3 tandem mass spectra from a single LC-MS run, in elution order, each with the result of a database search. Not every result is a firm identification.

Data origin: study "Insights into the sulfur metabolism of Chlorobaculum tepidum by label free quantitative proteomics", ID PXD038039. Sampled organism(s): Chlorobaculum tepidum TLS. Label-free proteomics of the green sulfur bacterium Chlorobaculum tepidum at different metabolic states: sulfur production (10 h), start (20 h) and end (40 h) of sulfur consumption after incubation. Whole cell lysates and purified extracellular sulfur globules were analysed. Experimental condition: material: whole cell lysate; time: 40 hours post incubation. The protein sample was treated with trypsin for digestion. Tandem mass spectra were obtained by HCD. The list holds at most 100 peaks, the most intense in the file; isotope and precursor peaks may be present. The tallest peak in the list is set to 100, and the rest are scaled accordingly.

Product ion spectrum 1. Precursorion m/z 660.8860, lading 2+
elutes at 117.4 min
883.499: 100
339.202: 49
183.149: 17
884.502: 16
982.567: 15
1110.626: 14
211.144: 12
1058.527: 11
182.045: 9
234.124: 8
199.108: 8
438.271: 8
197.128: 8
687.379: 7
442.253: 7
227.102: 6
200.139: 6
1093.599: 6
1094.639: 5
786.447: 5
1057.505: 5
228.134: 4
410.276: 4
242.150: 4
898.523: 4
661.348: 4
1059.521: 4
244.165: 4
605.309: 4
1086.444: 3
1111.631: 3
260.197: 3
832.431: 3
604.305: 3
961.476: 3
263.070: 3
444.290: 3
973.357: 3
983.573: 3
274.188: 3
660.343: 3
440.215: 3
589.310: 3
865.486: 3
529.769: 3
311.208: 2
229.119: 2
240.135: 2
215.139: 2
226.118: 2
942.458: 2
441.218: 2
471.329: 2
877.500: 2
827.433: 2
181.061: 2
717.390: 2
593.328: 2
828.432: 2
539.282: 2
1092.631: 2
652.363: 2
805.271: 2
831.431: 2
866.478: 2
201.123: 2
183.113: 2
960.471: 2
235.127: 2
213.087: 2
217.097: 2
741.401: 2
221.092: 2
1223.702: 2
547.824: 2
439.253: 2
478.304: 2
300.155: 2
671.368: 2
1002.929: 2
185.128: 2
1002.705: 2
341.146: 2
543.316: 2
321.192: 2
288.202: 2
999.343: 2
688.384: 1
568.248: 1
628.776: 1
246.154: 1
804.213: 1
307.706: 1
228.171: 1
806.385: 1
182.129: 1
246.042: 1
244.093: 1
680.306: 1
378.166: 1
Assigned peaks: none made
Best candidate: no peptide assigned

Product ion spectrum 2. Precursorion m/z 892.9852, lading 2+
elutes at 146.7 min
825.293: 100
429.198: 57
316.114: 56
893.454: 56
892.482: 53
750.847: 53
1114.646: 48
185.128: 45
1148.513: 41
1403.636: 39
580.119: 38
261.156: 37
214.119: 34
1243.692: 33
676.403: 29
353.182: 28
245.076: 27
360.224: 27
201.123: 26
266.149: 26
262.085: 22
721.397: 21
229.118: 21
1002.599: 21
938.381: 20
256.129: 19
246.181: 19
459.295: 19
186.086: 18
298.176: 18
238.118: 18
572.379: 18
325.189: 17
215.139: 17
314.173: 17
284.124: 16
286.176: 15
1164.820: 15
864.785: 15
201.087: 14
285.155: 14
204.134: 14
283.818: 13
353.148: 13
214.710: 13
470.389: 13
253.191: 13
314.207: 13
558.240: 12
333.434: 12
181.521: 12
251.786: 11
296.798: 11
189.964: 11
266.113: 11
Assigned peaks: none made
Best candidate: no reliable match

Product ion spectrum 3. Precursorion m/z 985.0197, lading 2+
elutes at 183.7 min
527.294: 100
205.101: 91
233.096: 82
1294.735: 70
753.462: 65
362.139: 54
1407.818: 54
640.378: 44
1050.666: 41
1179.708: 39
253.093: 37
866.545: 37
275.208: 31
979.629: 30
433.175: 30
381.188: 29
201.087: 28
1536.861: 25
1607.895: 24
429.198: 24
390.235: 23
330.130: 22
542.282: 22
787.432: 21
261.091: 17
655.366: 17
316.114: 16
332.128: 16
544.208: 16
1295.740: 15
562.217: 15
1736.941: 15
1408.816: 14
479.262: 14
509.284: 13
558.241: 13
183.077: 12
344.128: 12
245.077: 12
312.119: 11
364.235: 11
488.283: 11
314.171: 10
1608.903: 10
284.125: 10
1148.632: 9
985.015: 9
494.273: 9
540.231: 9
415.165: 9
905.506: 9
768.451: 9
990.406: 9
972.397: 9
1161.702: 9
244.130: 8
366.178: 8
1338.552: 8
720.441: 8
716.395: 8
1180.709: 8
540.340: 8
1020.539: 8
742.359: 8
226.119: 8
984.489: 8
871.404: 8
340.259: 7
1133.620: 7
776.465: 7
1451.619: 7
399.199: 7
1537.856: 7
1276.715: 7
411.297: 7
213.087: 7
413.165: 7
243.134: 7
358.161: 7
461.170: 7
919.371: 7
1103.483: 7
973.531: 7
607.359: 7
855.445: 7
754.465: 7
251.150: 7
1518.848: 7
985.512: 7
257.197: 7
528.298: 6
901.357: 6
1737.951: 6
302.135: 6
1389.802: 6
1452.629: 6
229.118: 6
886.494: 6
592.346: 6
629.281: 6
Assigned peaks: none made
Best candidate: unknown